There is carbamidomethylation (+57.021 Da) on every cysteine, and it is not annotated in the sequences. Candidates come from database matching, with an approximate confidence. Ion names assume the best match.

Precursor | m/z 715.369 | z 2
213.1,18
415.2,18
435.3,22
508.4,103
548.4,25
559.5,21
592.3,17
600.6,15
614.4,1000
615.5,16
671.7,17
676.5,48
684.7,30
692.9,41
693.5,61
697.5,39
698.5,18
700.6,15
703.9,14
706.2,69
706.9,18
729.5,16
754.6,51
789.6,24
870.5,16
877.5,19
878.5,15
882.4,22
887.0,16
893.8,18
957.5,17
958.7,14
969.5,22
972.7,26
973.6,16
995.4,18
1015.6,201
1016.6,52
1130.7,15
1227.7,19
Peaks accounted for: 435.3 -> y3 +FLR | 548.4 -> y4 +L | 676.5 -> y5 +Q | 789.6 -> y6 +L | 1015.6 -> y8 +PE | 508.4 -> y8²⁺ | 614.4 -> y10²⁺ +PD | 882.4 -> b8 | 1016.6 -> y8 13C
ID: SDPDPELQLFLR, 0.99
Modified residues: none
Calculated monoisotopic mass: 1428.7249 Da
Matched intensity: 67%
Backbone bonds with an ion: 6 of 11
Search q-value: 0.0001
Taxon: Magallana gigas
Precursor neutral mass: 1428.723 Da
Stretches of unproven order: S1-D2, P3-D4, P5-E6, F10-R12

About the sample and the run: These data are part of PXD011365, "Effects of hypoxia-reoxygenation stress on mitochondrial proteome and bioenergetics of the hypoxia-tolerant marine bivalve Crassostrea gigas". Species of origin: Magallana gigas. Sample details: material: gill mitochondria; extract: phosphoprotein-enriched mitochondrial proteins. The proteins underwent trypsin digestion. The spectra were recorded with CID fragmentation. MS2 resolution: low (0.5 m/z tolerance).